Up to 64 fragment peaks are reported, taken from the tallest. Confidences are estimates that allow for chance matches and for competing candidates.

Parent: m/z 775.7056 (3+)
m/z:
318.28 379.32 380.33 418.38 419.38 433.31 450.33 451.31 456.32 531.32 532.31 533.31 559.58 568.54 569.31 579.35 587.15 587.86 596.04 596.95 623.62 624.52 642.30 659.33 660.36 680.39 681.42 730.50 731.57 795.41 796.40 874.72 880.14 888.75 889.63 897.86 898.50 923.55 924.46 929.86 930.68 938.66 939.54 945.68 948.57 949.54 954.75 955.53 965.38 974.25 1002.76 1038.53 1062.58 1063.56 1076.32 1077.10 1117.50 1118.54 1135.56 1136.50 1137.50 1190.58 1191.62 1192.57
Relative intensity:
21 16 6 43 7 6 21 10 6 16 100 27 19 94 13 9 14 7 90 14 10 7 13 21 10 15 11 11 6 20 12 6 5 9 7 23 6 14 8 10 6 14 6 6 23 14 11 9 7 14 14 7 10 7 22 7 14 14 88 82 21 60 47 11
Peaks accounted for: y3 +GFR (379.32), y4 +A (450.33), y5 +E (579.35), y6 +T (680.39), y7 +D (795.41), y8 +Q (923.55), y9 +D (1038.53), y10 +P (1135.56), y10^2+ (568.54), y15^2+ (897.86), y16^2+ +N (954.75), b1 +[iTRAQ8plex]-L (418.38), b2 +N (532.31), b4 +PT (730.50), b5 +W[Dioxidation] (948.57), b6 +N (1062.58), b7 +Q (1190.58), b7^2+ (596.04), b13^2+ (938.66), b14^2+ +A (974.25), b15^2+ +G (1002.76), b16^2+ +F (1076.32), y4-NH3 (433.31), y10-H2O (1117.50), y3 iso1 (380.33), b1 iso1 (419.38), b2 iso1 (533.31), b4 iso1 (731.57), y7 iso1 (796.40), y8 iso1 (924.46), b5 iso1 (949.54), b6 iso1 (1063.56), b7 iso1 (1191.62)
First choice: [iTRAQ8plex]-LNPTW[Dioxidation]NQPDQDTEAGFR
Assignment confidence: strong, 90%
Mods: an iTRAQ 8-plex tag on the N-terminus and dioxidation on W5; Formula: C93[13C]7H149N28[15N]O35; Calculated mass: 2324.0976 Da; Precursor mass error: -1.1 ppm; Share of listed intensity explained: 68%; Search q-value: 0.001; Protein match: MYG1 exonuclease (Myg1, Q641W2); Location: 202-218; Order not fixed by the main ion series: P3-T4

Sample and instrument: The sample was prepared from Rattus rattus. The sample: material: INS-1E insulinoma cells; strain: INS-1E. The protease here was trypsin. Mass spectrometer LTQ Orbitrap Velos, fragmentation CID. The fragment scans are low resolution (about ±0.5 m/z).